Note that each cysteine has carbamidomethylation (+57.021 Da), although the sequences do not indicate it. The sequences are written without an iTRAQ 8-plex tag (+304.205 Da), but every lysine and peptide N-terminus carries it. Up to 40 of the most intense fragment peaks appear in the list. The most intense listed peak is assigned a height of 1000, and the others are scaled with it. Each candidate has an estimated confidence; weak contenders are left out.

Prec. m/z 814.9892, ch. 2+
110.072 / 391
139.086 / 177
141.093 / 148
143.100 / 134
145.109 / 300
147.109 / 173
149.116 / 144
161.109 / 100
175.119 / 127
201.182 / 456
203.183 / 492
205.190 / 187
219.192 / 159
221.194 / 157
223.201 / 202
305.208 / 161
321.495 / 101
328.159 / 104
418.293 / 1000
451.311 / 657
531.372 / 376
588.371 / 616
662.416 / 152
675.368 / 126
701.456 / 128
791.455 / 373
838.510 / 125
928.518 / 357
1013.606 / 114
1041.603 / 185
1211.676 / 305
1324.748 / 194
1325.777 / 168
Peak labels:
mz,ion
110.072,imm H
305.208,whole tag
418.293,b1
451.311,y1
531.372,b2
588.371,y2
662.416,b3
701.456,y3
791.455,b4
838.510,y4
928.518,b5
1013.606,a6
1041.603,b6
1211.676,y7
Likeliest peptide: ILMEHIHK
Assignment confidence: 99%
Also possible: none found
Modifications: only the fixed ones; Formula: C60[13C]14H125N19[15N]2O17S; Matched intensity: 58%; Cleavages seen: 7 of 7; Observed mass: 1627.964 Da

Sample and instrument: Protease for the digest: trypsin. Mass spectrometer: Q Exactive.